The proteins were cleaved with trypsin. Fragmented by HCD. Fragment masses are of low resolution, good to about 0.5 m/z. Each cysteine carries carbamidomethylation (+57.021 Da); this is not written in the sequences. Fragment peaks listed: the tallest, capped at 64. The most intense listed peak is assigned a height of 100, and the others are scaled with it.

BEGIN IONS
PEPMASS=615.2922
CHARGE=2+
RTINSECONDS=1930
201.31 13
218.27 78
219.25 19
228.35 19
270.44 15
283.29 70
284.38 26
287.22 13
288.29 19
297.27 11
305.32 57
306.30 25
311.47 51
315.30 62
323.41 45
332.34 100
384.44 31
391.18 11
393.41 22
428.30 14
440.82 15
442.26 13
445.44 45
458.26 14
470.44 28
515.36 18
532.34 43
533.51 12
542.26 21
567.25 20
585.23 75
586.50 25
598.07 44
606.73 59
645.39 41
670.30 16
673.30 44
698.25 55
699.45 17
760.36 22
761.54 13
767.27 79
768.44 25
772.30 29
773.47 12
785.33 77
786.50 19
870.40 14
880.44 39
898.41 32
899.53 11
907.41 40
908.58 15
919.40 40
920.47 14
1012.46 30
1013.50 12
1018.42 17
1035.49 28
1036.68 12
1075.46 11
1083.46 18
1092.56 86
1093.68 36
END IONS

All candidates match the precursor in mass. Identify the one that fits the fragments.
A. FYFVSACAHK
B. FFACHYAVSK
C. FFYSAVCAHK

Candidate A: FYFVSACAHK.

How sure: confident, 99%
What each peak is: 283.29 a2, 458.26 b3, 515.36 y4, 586.50 y5, 673.30 y6, 772.30 y7, 773.47 y7 M+1, 919.40 y8, 920.47 y8 M+1, 1083.46 b9